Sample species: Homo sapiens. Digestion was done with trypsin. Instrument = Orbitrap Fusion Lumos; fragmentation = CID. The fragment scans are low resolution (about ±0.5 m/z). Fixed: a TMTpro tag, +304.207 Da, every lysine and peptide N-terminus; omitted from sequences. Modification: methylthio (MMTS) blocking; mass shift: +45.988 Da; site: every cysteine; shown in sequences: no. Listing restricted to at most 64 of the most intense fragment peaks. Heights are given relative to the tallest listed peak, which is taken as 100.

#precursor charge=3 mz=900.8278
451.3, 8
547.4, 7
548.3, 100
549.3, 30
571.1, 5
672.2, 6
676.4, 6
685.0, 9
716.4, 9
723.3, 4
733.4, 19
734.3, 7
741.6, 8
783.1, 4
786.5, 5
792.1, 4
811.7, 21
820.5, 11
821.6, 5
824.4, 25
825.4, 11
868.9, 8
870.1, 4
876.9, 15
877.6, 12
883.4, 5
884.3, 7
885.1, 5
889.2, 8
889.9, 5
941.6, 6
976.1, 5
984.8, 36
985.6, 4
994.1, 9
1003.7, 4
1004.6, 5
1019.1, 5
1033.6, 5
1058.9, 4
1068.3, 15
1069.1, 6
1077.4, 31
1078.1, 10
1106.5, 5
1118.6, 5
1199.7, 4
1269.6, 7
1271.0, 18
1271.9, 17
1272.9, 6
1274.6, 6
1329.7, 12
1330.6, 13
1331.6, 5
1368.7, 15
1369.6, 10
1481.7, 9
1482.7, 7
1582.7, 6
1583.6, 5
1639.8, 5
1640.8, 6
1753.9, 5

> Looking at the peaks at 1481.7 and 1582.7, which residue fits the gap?
Peak-to-peak difference 101.0; matches threonine (T), residue mass 101.0.

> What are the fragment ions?
451.3 (y1 +K), 548.3 (y2 +P), 676.4 (y3 +Q), 733.4 (y4 +G), 820.5 (y5 +S), 1118.6 (y8 +GLQ), 723.3 (b4), 824.4 (b5 +T), 1106.5 (b8 +PGQ), 1269.6 (b9 +Y), 1368.7 (b10 +V), 685.0 (b10++), 1481.7 (b11 +L), 741.6 (b11++), 1582.7 (b12 +T), 1639.8 (b13 +G), 876.9 (b14++ +L), 984.8 (b16++ +QS), 1077.4 (b18++ +GQ), 783.1 (b12-H2O++), 716.4 (y11++ or y4-NH3), 549.3 (y2 M+1), 734.3 (y4 M+1), 821.6 (y5 M+1), 825.4 (b5 M+1), 1369.6 (b10 M+1), 1482.7 (b11 M+1), 1583.6 (b12 M+1), 1640.8 (b13 M+1)

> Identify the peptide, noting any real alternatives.
ESTTTPGQYVLTGLQSGQPK
Certainty: 99%
Not ruled out: none

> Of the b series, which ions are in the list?
b4, b5, b8, b9, b10, b11, b12, b13, b14, b16 and b18.

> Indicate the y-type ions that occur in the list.
y1, y2, y3, y4, y5 and y8.